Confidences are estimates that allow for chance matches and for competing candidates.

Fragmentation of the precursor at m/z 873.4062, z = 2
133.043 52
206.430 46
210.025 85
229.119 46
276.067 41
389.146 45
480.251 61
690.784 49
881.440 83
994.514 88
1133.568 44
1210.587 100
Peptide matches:
1. IDC[Carbamidomethyl]FSEIQSSVFGEK | 90%
Modified residues: carbamidomethylation on C3
Calculated mass: 1744.7978 Da
Precursor error: +0.0 ppm
Share of listed intensity explained: 64%
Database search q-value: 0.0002
Order taken from the database: I1-D2, S5-E6, Q8-V11, F12-K15
Fragment matches:
imm. C(cam): 133.043
b2: 229.119
b3: 389.146
y4: 480.251
y8: 881.440
y9: 994.514
y11: 1210.587

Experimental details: Proteolysis: trypsin. MS2 spectra: HCD, acquired on Q Exactive.